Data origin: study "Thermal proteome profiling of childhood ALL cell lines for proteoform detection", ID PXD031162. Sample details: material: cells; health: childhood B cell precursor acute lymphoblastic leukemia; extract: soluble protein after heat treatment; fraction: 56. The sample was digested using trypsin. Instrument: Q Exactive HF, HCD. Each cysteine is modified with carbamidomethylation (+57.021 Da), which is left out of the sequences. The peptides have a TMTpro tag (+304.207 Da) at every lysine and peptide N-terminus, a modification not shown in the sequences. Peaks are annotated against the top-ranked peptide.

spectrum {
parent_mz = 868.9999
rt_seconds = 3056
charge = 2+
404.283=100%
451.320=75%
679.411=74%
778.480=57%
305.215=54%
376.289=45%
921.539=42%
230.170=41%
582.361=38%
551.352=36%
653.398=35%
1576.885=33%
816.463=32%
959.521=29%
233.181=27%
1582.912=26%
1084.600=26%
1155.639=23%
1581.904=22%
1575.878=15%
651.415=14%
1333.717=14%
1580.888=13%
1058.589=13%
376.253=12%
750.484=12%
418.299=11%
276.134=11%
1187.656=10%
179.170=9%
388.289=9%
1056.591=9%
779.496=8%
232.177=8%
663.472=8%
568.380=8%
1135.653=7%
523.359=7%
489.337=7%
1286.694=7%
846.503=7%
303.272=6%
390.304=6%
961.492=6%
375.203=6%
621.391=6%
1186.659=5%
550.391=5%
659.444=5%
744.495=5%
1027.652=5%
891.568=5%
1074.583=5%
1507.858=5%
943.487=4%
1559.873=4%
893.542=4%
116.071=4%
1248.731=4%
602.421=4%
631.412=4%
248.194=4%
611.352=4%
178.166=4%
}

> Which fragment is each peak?
451.320 -> y1; 582.361 -> y2; 653.398 -> y3; 816.463 -> y4; 959.521 -> y5; 1058.589 -> y6; 1186.659 -> y7; 1333.717 -> y8; 404.283 -> b1; 551.352 -> b2; 679.411 -> b3; 778.480 -> b4; 921.539 -> b5; 1084.600 -> b6; 1155.639 -> b7; 376.289 -> a1; 523.359 -> a2; 651.415 -> a3; 750.484 -> a4; 893.542 -> a5; 276.134 -> int(FQ); 375.203 -> int(FQV); 305.215 -> tag ion

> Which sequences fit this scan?
VFQVE[Methyl]YAMK (fairly confident, 90%)

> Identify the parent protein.
Proteasome subunit alpha type-3 (PSMA3, P25788), residues 21 to 29.

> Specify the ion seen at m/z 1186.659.
m/z 1186.659 is identified as y7, representing the last 7 residues (QVEYAMK), charge 1+.